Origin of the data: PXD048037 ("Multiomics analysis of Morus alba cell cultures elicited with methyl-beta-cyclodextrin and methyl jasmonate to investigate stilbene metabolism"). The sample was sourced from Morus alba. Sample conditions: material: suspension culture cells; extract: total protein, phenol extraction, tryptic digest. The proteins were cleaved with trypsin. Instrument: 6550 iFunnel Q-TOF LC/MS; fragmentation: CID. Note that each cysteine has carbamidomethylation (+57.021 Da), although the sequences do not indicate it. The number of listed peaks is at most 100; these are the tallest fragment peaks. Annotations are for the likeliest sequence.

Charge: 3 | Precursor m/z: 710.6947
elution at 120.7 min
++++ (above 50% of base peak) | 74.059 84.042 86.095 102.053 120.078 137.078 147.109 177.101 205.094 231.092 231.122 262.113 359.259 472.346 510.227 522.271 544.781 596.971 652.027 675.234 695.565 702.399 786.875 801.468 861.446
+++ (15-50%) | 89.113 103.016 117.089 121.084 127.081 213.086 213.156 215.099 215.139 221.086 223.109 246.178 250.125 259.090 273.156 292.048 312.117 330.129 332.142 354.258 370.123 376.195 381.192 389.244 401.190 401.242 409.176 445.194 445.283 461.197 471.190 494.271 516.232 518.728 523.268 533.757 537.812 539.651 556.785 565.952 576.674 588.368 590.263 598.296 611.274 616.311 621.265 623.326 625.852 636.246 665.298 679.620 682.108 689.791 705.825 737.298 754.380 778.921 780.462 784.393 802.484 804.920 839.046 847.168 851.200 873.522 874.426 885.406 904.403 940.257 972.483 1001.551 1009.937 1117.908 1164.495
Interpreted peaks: 74.059 (y1²⁺), 86.095 (L/I immonium), 102.053 (E immonium), 120.078 (F immonium), 177.101 (a2), 205.094 (b2), 246.178 (y2), 312.117 (EQ[+0.9840]A-H2O internal), 330.129 (EQ[+0.9840]A internal), 359.259 (y3), 401.242 (y7²⁺), 472.346 (y4), 494.271 (a5), 522.271 (b5), 556.785 (y10-H2O²⁺), 623.326 (b6), 702.399 (y6), 754.380 (y13²⁺), 801.468 (y7), 861.446 (y15²⁺), 1001.551 (y9)
ID: GFGFITFETEQ[+0.9840]AVDDLLVK [confident]
Modifications: deamidation on Q11 | Chemical formula: C99H148N20O32 | Intensity explained: 29% | Cleavages seen: 11 of 18 | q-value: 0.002 | Source protein: Nuclear polyadenylated RNA-binding protein 4 (L484_020568, W9SBD2)